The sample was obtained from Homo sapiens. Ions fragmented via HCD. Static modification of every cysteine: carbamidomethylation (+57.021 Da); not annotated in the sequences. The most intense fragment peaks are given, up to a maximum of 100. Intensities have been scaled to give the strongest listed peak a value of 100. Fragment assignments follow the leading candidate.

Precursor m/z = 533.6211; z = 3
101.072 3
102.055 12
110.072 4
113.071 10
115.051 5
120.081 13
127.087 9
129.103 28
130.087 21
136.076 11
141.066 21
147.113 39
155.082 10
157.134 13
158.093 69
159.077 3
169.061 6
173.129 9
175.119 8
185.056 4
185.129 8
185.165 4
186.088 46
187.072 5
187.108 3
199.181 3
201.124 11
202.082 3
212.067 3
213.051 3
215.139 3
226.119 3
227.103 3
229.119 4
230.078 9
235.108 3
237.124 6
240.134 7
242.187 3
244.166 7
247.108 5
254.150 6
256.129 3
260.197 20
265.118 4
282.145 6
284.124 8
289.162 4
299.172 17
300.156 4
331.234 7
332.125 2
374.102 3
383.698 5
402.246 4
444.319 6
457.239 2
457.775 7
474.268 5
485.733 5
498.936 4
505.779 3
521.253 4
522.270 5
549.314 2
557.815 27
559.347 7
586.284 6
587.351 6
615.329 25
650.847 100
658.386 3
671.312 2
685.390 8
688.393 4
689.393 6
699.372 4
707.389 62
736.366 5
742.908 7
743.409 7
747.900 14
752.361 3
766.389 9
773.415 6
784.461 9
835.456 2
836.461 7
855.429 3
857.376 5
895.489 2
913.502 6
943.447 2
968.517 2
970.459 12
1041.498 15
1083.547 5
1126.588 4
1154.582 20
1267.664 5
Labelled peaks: y1 (147.113); y2 (260.197); y3 (331.234); y4 (444.319); y8++ (457.775); y10++ (557.815); y11++ (615.329); y12++ (650.847); y13++ (707.389); y14++ (742.908); b2 (186.088); b3 (299.172); y1-H2O (129.103); y1-NH3 (130.087); y2-H2O (242.187); b2-NH3 (169.061); b3-NH3 (282.145); a2 (158.093); int(AI-CO) (157.134); int(AD-CO) (159.077); int(AI) (185.129); int(AD) (187.072); int(IAD) (300.156); immonium Q (101.072); immonium E (102.055); y14++ M+1 (743.409)
Proposed sequence: NAIADAEQRGELALK
Posterior probability: 99%
Not ruled out: none
Modifications: none
Formula: C67H115N21O24
Monoisotopic mass: 1597.8424 Da
Bond coverage: 10 of 14
From protein: Keratin, type II cytoskeletal 5 (KRT5, P13647)
Protein positions: 412-426
Neutral mass: 1597.841 Da
Order taken from the database: A6-E7, Q8-E11